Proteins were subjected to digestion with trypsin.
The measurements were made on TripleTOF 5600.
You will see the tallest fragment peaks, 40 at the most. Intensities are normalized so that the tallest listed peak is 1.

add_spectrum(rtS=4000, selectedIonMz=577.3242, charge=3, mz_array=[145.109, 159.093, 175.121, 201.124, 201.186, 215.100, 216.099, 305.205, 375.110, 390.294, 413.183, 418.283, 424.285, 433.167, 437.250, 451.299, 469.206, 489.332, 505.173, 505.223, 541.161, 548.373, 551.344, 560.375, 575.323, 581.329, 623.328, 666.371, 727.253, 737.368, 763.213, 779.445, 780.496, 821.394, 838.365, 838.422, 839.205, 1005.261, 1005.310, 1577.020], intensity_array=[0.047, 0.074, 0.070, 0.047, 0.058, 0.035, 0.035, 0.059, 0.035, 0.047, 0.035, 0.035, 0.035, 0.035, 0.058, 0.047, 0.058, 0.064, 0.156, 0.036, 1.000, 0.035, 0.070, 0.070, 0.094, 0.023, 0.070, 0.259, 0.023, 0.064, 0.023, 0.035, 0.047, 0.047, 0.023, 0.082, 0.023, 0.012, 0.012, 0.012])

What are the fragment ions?
175.121 = y1 +R; 437.250 = y3 +YV; 623.328 = y4 +W; 737.368 = y5 +N; 838.422 = y6 +T; 551.344 = b2 +[iTRAQ8plex]-FV; 666.371 = b3 +D; 821.394 = y6-NH3; 424.285 = a1; 159.093 = imm. W

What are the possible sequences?
[iTRAQ8plex]-FVDILTNWYVR [0.99]

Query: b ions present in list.
b2 and b3.

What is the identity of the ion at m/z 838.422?
m/z 838.422 = y6; the last 6 residues (TNWYVR), charge 1+.

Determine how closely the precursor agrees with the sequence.
m/z calculated: 577.3241. Resulting error: +0.1 ppm.